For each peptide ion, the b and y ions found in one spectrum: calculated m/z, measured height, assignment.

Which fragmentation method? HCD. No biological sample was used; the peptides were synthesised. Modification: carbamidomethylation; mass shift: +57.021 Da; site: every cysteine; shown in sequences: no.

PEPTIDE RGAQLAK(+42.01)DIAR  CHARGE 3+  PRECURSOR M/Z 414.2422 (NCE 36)
#1 [175.119,460] [y1+]
#2 [207.116,50] [b4++]
#3 [214.130,20] [b2+]
#4 [246.156,150] [y2+]
#5 [285.167,210] [b3+]
#6 [322.690,40] [y5++]
#7 [359.240,519] [y3+]
#8 [413.226,999] [b4+]
#9 [474.267,609] [y4+]
#10 [526.310,380] [b5+]
#11 [597.347,270] [b6+]
#12 [644.373,529] [y5+]
#13 [715.410,270] [y6+]
#14 [882.479,10] [b8+]

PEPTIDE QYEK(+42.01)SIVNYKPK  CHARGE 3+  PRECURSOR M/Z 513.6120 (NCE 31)
#1 [147.113,60] [y1+]
#2 [244.166,470] [y2+]
#3 [268.166,10] [y4++]
#4 [292.129,30] [b2+]
#5 [296.142,10] [b4++]
#6 [325.187,90] [y5++]
#7 [339.658,40] [b5++]
#8 [372.261,180] [y3+]
#9 [374.721,180] [y6++]
#10 [421.172,90] [b3+]
#11 [431.263,50] [y7++]
#12 [474.779,150] [y8++]
#13 [535.324,270] [y4+]
#14 [559.832,200] [y9++]
#15 [591.277,80] [b4+]
#16 [624.353,80] [y10++]
#17 [649.367,999] [y5+]
#18 [678.309,170] [b5+]
#19 [705.885,60] [y11++]
#20 [748.435,759] [y6+]
#21 [791.393,40] [b6+]
#22 [861.519,90] [y7+]
#23 [948.551,130] [y8+]

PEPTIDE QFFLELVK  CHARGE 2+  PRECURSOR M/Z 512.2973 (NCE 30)
#1 [147.113,764] [y1+]
#2 [246.181,441] [y2+]
#3 [276.134,118] [b2+]
#4 [359.265,411] [y3+]
#5 [374.734,294] [y6++]
#6 [423.203,59] [b3+]
#7 [488.308,999] [y4+]
#8 [601.392,970] [y5+]
#9 [748.460,999] [y6+]
#10 [895.529,118] [y7+]

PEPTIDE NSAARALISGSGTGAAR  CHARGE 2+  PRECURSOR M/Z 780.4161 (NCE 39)
#1 [175.119,999] [y1+]
#2 [202.082,360] [b2+]
#3 [273.119,270] [b3+]
#4 [374.215,100] [y4+]
#5 [500.258,220] [b5+]
#6 [676.337,150] [y8+]
#7 [684.379,120] [b7+]
#8 [763.369,599] [y9+]
#9 [797.463,160] [b8+]
#10 [876.453,450] [y10+]
#11 [884.495,110] [b9+]
#12 [989.537,390] [y11+]
#13 [1060.575,480] [y12+]
#14 [1085.570,120] [b12+]

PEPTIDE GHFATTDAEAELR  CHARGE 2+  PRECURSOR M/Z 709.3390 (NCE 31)
#1 [175.119,110] [y1+]
#2 [195.088,999] [b2+]
#3 [288.203,130] [y2+]
#4 [342.156,509] [b3+]
#5 [413.193,150] [b4+]
#6 [488.283,60] [y4+]
#7 [514.241,40] [b5+]
#8 [617.325,30] [y5+]
#9 [622.283,20] [b12++]
#10 [680.828,80] [y12++]
#11 [688.362,160] [y6+]
#12 [730.315,40] [b7+]
#13 [803.389,110] [y7+]
#14 [904.437,190] [y8+]
#15 [1005.485,330] [y9+]
#16 [1076.522,490] [y10+]
#17 [1223.590,599] [y11+]

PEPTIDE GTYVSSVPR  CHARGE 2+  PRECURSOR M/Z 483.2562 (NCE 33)
#1 [159.076,40] [b2+]
#2 [175.119,40] [y1+]
#3 [272.172,100] [y2+]
#4 [322.140,50] [b3+]
#5 [371.240,40] [y3+]
#6 [458.272,160] [y4+]
#7 [545.304,999] [y5+]
#8 [644.373,410] [y6+]
#9 [807.436,150] [y7+]

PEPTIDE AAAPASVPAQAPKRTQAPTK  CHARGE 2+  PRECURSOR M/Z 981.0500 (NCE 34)
#1 [143.081,50] [b2+]
#2 [147.113,20] [y1+]
#3 [214.119,40] [b3+]
#4 [248.160,20] [y2+]
#5 [311.171,160] [b4+]
#6 [345.213,120] [y3+]
#7 [382.208,140] [b5+]
#8 [416.250,50] [y4+]
#9 [469.241,80] [b6+]
#10 [568.309,50] [b7+]
#11 [613.354,10] [y11++]
#12 [645.357,20] [y6+]
#13 [697.399,400] [y13++]
#14 [746.933,50] [y14++]
#15 [790.449,40] [y15++]
#16 [801.458,40] [y7+]
#17 [874.494,260] [y17++]
#18 [910.013,70] [y18++]
#19 [945.531,10] [y19++]
#20 [1026.605,180] [y9+]
#21 [1097.643,100] [y10+]
#22 [1225.701,40] [y11+]
#23 [1296.738,50] [y12+]
#24 [1393.791,999] [y13+]
#25 [1492.859,50] [y14+]
#26 [1545.850,10] [b16+]
#27 [1579.891,40] [y15+]
#28 [1616.887,30] [b17+]
#29 [1650.929,30] [y16+]
#30 [1747.981,20] [y17+]

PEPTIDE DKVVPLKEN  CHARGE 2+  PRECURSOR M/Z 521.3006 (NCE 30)
#1 [133.061,280] [y1+]
#2 [244.129,310] [b2+]
#3 [262.103,30] [y2+]
#4 [343.198,380] [b3+]
#5 [390.198,110] [y3+]
#6 [442.266,290] [b4+]
#7 [455.274,70] [b8++]
#8 [463.787,80] [y8++]
#9 [600.335,999] [y5+]
#10 [699.404,450] [y6+]
#11 [798.472,190] [y7+]